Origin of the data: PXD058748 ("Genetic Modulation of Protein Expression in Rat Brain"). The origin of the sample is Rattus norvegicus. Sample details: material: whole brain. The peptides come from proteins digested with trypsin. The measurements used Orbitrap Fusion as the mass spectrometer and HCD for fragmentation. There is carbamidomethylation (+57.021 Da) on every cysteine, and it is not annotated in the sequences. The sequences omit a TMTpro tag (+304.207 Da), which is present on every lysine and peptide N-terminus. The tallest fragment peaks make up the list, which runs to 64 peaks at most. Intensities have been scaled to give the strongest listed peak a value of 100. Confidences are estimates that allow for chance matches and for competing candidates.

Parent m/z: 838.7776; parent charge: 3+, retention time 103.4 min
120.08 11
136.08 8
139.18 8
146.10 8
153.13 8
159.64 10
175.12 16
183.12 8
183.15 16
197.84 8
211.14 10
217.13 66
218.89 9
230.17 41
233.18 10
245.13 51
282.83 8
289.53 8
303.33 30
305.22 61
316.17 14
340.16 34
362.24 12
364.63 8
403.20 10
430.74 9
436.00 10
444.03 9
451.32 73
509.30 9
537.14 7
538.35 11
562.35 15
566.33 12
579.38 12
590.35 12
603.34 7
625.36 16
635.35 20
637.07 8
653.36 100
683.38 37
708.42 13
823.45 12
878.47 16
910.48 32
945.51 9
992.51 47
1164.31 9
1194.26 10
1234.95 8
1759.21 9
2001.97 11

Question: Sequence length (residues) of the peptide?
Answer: Length: 18 residues.

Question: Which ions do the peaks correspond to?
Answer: imm(F) at 120.08; whole tag at 305.22; internal-PFA at 316.17; internal-PQN at 340.16; b1 at 362.24; internal-PFAS at 403.20; y1 at 451.32; b2 at 509.30; y2-NH3 at 562.35; b3 at 566.33; y2 at 579.38; a4 at 625.36; b4-H2O at 635.35; b4 at 653.36; y3 at 708.42; y4 at 823.45; b6 at 878.47; y5 at 910.48; b7 at 992.51

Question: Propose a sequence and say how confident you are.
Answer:
1) GFGSPQNPFASPLSDEQK (high)

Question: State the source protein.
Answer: Nucleoporin NUP42 (Nup42, A6K571), residues 94 to 111; it is shared, with other genes numbering 1.

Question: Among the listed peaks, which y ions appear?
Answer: y1, y2, y3, y4 and y5.

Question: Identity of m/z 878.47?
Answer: The peak at m/z 878.47 belongs to b6, i.e. the first 6 residues (GFGSPQ), charge 1+.

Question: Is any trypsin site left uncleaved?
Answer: No site was missed.